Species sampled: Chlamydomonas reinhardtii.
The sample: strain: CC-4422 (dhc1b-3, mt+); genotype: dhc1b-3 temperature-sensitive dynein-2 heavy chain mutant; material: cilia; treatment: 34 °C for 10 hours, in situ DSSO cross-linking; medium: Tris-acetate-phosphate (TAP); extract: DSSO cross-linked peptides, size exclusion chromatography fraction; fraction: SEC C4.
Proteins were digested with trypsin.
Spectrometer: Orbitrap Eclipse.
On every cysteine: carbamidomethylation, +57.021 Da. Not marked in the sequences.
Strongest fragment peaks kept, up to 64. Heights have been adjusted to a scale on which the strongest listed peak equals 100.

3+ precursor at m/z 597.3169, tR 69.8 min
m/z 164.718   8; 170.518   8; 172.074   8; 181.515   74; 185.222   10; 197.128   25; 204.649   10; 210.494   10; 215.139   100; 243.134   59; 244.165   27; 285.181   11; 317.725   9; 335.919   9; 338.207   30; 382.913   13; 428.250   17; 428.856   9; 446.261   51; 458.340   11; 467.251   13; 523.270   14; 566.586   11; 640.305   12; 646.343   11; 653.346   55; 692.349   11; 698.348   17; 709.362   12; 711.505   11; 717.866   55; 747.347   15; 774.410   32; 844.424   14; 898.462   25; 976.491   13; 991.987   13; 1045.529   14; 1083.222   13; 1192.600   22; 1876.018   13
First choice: EILEIFFTVHDPTTK
Match probability: 99%
Also possible: none in contention
Formula: C84H128N18O25; Monoisotopic mass: 1788.9298 Da; Bonds covered: 8 of 14; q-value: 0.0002; Taxon: Chlamydomonas reinhardtii; Measured neutral mass: 1788.929 Da
Peak labels: a2 at 215.14, b2 at 243.13, y11²⁺ at 653.35, y12²⁺ at 717.87, y4 at 446.26, y13²⁺ at 774.41, b3-H2O at 338.21, y8 at 898.46, y10 at 1192.60, y4-H2O at 428.25, y6 at 698.35, y9²⁺ at 523.27, y9 at 1045.53, b4-H2O at 467.25